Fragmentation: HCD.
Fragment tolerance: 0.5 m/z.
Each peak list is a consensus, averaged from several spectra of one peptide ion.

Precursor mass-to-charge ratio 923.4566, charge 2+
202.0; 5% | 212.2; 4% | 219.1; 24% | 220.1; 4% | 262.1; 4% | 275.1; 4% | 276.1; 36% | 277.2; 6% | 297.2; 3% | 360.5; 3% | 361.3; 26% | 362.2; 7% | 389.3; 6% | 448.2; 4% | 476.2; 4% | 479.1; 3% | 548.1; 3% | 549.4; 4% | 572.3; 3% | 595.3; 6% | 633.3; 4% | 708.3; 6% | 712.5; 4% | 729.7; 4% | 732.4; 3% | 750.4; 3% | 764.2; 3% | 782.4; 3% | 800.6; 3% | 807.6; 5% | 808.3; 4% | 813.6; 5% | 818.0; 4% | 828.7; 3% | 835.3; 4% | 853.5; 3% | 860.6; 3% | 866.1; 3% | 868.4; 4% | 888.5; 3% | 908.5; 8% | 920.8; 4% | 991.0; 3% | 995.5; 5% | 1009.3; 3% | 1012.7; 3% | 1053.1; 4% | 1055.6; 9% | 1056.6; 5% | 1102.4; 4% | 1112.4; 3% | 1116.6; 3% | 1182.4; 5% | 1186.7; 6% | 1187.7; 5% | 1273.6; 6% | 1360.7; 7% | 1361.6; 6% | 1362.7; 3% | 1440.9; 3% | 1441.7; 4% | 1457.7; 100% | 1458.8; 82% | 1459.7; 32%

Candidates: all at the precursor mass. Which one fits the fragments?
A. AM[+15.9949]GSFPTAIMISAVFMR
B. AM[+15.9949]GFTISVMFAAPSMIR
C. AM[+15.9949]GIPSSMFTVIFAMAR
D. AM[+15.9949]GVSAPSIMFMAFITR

Selected: C, AM[+15.9949]GIPSSMFTVIFAMAR. Matched fragment ions of the b and y series: 3 for A, 3 for B, 14 for C and 4 for D.

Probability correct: 99%
Annotation:
b2	219.1
b3	276.1
a4	361.3
b4	389.3
y4	448.2
y5	595.3
y6	708.3
y7	807.6
y8	908.5
y9	1055.6
y9 iso1	1056.6
y10	1186.7
y10 iso1	1187.7
y11	1273.6
y12	1360.7
y12 iso1	1361.6
a14	1441.7
y13	1457.7
y13 iso1	1458.8